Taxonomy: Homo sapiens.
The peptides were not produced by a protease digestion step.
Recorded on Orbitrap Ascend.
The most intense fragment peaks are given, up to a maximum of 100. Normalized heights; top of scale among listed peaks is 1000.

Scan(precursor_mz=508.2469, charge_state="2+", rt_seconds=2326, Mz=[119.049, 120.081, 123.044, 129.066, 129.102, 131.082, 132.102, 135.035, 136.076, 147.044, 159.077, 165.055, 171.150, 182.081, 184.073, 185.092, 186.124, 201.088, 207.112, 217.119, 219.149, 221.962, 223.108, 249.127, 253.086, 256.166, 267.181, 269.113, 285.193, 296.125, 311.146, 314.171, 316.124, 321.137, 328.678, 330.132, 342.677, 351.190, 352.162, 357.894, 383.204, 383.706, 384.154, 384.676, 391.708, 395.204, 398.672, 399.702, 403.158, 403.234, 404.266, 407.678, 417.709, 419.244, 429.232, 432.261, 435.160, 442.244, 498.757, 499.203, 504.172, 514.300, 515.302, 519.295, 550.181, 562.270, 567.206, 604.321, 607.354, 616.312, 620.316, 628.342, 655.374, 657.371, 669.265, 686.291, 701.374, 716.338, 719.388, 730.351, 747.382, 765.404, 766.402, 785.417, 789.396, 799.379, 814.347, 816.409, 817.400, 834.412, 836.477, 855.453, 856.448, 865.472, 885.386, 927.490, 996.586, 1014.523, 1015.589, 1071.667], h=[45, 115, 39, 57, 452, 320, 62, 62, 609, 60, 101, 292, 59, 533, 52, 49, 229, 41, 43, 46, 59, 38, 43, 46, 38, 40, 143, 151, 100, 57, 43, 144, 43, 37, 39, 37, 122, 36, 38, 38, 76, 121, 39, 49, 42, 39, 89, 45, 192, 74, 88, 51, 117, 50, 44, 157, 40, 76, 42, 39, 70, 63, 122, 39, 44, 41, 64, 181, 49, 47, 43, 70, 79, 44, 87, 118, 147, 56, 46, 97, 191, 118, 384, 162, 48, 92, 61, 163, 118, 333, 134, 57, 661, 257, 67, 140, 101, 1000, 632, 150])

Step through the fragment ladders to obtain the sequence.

The 2+ precursor at m/z 508.2469 corresponds to a neutral mass of 1014.479 Da.

Stepping through the b ions from the N-terminus, beginning from a proton (1.007):
b2 186.124: +185.117 = a gap (could be G + K, in either order)
b3 285.193: +99.069 = V
b4 432.261: +147.068 = F
b5 519.295: +87.034 = S
b7 747.382: +228.087 = a gap (could be M + P, or N + N, in either order)
b8 834.412: +87.030 = S
MH+ - H2O - last b ion: 163.06 = Y

Reading, N- to C-terminus: [gap 185.117]VFS[gap 228.087]SY (unresolved stretches are given as masses).

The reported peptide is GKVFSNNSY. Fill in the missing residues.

- GK: calculated 185.116, observed 185.117
- NN: calculated 228.086, observed 228.087
Calculated mass 1014.477 Da; observed 1014.479 Da.

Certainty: very strong, 99%
Interpreted peaks: 120.08 imm F | 136.08 imm Y | 182.08 y1 | 186.12 b2 | 267.18 b3-18 | 269.11 y2 | 285.19 b3 | 316.12 int SNN | 403.16 int SNNS | 404.27 a4 | 417.71 b8^2 | 432.26 b4 | 519.30 b5 | 567.21 y5-17 | 616.31 b6-17 | 719.39 a7 | 730.35 b7-17 | 747.38 b7 | 816.41 b8-18 | 834.41 b8
Likely co-fragmented peptide: SAAELRHVM [z=2] - 159.08 b2 | 249.13 y2 | 628.34 b6 | 655.37 y5 | 765.40 b7 | 855.45 y7